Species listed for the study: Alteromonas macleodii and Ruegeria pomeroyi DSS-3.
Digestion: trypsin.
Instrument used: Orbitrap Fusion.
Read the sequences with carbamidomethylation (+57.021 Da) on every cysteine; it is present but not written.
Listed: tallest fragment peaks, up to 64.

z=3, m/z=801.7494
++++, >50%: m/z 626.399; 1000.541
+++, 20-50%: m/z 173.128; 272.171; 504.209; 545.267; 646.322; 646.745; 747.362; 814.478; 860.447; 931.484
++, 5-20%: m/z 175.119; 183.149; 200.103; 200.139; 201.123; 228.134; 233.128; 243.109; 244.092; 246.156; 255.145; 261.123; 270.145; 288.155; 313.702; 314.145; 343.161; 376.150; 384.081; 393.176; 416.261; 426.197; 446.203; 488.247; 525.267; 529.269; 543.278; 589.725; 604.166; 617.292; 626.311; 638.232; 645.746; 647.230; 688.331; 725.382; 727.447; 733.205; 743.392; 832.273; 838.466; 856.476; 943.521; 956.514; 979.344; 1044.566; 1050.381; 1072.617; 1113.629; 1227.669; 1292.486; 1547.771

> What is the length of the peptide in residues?
The peptide is 23 residues long.

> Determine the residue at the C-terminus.
Arginine, written R.

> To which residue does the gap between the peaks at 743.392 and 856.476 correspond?
The gap amounts to 113.084; the matching residue is leucine or isoleucine (L/I) at residue mass 113.084.

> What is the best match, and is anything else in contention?
  TVSLGGEVIPYDQLALTTGSEPR, 0.99

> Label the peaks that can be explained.
173.128 -> a2, 175.119 -> y1, 201.123 -> b2, 228.134 -> internal LGG, 244.092 -> internal GGE, 255.145 -> y2-NH3, 270.145 -> b3-H2O, 272.171 -> y2, 288.155 -> b3, 343.161 -> internal GGEV, 376.150 -> internal PYD, 488.247 -> y4, 504.209 -> internal PYDQ, 545.267 -> y5, 617.292 -> internal PYDQL, 626.311 -> b7-H2O, 688.331 -> internal PYDQLA, 725.382 -> b8-H2O, 743.392 -> b8, 747.362 -> y7, 838.466 -> b9-H2O, 856.476 -> b9, 860.447 -> y8, 931.484 -> y9, 1044.566 -> y10, 1547.771 -> y14

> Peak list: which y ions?
y1, y2, y4, y5, y7, y8, y9, y10 and y14.

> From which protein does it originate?
Pyridine nucleotide-disulfide oxidoreductase family protein (SPO3737, Q5LM27, Ruegeria pomeroyi), residues 89 to 111.

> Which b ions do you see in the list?
b2, b3, b8 and b9.